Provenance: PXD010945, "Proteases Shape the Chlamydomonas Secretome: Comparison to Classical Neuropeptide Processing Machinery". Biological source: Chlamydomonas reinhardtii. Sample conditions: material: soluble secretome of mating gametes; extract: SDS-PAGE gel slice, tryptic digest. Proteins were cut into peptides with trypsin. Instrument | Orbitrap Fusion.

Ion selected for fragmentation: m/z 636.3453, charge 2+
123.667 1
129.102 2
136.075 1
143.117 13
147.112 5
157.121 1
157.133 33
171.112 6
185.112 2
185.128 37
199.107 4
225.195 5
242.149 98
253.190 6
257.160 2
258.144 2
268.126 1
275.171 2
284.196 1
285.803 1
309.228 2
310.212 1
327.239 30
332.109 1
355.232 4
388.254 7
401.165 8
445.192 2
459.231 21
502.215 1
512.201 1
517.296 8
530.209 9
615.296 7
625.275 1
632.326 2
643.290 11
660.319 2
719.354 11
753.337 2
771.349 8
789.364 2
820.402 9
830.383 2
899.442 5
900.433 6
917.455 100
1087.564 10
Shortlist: {"ALGLPTSDELQK": 0.99}
Modified residues: none; Monoisotopic mass: 1270.6769 Da; Explained intensity: 92%; Backbone bonds with an ion: 10 of 11; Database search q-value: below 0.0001; Protein: CS domain-containing protein (CHLRE_17g711650v5, A0A2K3CPM2); Protein positions: 310-321; Taxon: Chlamydomonas reinhardtii; Precursor neutral mass: 1270.676 Da; Order not fixed by the main ion series: A1-L2
Annotated peaks:
123.667 1 ?
129.102 2 y1-H2O
136.075 1 ?
143.117 13 int LG-CO
147.112 5 y1
157.121 1 ?
157.133 33 a2
171.112 6 int LG
185.112 2 ?
185.128 37 b2
199.107 4 int PT
225.195 5 ?
242.149 98 b3
253.190 6 ?
257.160 2 y2-H2O
258.144 2 y2-NH3
268.126 1 ?
275.171 2 y2
284.196 1 int LGL
285.803 1 ?
309.228 2 ?
310.212 1 ?
327.239 30 a4
332.109 1 int SDE
355.232 4 b4
388.254 7 y3
401.165 8 int PTSD
445.192 2 int SDEL
459.231 21 y8++
502.215 1 ?
512.201 1 ?
517.296 8 y4
530.209 9 int PTSDE
615.296 7 y5-NH3
625.275 1 ?
632.326 2 y5
643.290 11 int PTSDEL
660.319 2 ?
719.354 11 y6
753.337 2 ?
771.349 8 ?
789.364 2 ?
820.402 9 y7
830.383 2 ?
899.442 5 y8-H2O
900.433 6 y8-NH3
917.455 100 y8
1087.564 10 y10